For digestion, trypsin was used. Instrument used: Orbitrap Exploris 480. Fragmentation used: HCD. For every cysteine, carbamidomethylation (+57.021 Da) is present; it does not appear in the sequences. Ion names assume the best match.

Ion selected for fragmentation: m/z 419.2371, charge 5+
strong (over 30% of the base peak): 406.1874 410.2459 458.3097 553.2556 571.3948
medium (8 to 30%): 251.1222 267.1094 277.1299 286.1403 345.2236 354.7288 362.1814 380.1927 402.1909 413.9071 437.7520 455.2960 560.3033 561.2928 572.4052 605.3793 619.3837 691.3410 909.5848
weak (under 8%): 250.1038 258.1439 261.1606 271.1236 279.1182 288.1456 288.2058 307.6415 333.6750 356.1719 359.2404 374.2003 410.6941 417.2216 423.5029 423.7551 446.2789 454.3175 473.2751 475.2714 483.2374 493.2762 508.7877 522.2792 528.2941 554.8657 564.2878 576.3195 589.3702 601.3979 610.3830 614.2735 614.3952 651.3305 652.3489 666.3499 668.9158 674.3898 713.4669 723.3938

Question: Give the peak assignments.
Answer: 271.1236 [b2-NH3], 288.1456 [b2], 307.6415 [b5 2+], 374.2003 [a3], 402.1909 [b3], 446.2789 [y12 3+], 455.2960 [y8 2+], 554.8657 [y10 2+], 610.3830 [y11-H2O 2+], 614.2735 [b5], 614.3952 [y5], 619.3837 [y11 2+], 668.9158 [y12 2+], 713.4669 [y6], 909.5848 [y8]

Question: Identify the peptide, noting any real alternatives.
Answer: MRNPDAAVEAKPVVELKPK 99%

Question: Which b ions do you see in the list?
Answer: b2, b3 and b5.